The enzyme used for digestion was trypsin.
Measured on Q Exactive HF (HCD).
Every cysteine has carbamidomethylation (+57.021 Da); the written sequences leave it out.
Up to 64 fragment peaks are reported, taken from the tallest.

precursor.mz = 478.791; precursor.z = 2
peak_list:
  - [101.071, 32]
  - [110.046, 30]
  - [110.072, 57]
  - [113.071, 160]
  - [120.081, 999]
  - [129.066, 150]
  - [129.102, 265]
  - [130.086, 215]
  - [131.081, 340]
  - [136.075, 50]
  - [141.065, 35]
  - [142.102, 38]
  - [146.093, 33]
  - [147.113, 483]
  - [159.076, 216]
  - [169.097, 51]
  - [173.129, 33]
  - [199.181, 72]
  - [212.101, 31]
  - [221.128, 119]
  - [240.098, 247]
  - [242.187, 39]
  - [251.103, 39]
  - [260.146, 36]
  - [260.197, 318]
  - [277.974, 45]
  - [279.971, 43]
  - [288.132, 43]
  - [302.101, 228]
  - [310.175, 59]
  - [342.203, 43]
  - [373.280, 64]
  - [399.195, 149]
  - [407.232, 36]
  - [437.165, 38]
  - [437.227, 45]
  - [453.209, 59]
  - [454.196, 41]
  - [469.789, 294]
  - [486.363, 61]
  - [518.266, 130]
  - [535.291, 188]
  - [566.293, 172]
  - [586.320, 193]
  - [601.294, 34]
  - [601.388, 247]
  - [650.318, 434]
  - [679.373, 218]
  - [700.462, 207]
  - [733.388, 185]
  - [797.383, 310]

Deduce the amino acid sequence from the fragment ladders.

With a charge of 2+, the precursor at m/z 478.791 amounts to 955.567 Da as a neutral molecule.

y series | from C-terminus | start H2O + H+ (19.018):
y1 147.113: +128.095 = K
y2 260.197: +113.084 = L/I
y3 373.280: +113.083 = L/I
y4 486.363: +113.083 = L/I
y5 601.388: +115.025 = D
y6 700.462: +99.074 = V
Last y ion to whole peptide (MH+): 256.11 = a gap consistent with Q + Q

These steps get as far as <gap 256.11>VDLLLK, leaving the gaps open. Each L may be isoleucine.

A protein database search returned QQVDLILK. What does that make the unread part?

QQ weighs 256.117, for the gap of 256.11.
Whole peptide: calculated 955.570 Da, measured 955.567.

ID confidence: 0.99
Explained peaks: 101.071 [a1], 129.102 [y1-H2O], 130.086 [y1-NH3], 147.113 [y1], 240.098 [b2-NH3], 242.187 [y2-H2O], 260.197 [y2], 342.203 [int. DLI], 373.280 [y3], 453.209 [b4-H2O], 454.196 [b4-NH3], 469.789 [p-H2O²⁺], 486.363 [y4], 566.293 [b5-H2O], 601.388 [y5], 679.373 [b6-H2O], 700.462 [y6]